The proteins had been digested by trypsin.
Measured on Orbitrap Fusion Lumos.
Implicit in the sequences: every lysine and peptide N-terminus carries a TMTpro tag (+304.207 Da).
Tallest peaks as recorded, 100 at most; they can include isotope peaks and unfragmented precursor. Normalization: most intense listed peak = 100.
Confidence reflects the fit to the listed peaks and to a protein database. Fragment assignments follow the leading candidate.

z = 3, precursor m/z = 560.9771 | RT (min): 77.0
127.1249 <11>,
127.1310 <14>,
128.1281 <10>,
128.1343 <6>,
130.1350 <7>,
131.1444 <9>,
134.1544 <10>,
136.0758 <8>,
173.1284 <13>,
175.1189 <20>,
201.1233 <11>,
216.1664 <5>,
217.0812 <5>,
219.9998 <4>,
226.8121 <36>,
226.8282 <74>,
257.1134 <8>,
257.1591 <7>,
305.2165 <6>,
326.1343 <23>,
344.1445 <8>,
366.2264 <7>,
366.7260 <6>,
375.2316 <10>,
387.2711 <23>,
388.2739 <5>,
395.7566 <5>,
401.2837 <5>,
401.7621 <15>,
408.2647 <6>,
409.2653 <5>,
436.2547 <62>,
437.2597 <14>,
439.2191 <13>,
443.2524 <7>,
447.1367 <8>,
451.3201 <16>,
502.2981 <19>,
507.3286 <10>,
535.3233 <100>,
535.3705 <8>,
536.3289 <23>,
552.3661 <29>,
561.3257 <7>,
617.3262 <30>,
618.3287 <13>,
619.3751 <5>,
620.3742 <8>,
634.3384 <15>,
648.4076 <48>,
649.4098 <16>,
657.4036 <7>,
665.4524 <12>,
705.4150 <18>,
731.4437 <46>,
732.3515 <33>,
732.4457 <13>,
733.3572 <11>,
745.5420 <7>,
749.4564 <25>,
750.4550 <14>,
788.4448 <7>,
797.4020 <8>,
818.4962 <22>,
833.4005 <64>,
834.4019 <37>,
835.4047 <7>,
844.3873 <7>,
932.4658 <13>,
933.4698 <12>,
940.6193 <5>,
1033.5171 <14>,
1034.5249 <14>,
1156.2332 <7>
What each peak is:
- y1 +R, 175.12
- y3 +LV, 387.27
- y4 +D, 502.30
- y5 +D, 617.33
- y6 +D, 732.35
- y7 +T, 833.40
- y8 +V, 932.47
- y9 +T, 1033.52
- b1 +M, 436.25
- b2 +V, 535.32
- b3 +L, 648.41
- b4 +T, 749.46
- y2-NH3, 257.16
- b4-H2O, 731.44
- a2, 507.33
- internal-TV-CO, 173.13
- internal-TV, 201.12
- internal-TD, 217.08
- internal-DDL, 344.14
- internal-TDDD, 447.14
- intact tag, 305.22
- reporter, 127.12
- reporter, 127.13
- reporter, 128.13
- reporter, 128.13
- reporter, 130.14
- reporter, 131.14
- reporter, 134.15
- y3 13C, 388.27
- b1 13C, 437.26
- b2 13C, 536.33
- y5 13C, 618.33
- b3 13C, 649.41
- b4-H2O 13C, 732.45
- y6 13C, 733.36
- b4 13C, 750.46
- y7 13C, 834.40
- y7 13C2, 835.40
- y8 13C, 933.47
- y9 13C, 1034.52
What it could be:
#1 MVLTVTDDDLVR	99%
Calculated mass: 1679.9089 Da
Intensity explained: 66%
Backbone bonds with an ion: 10 of 11
Order taken from the database: L10-V11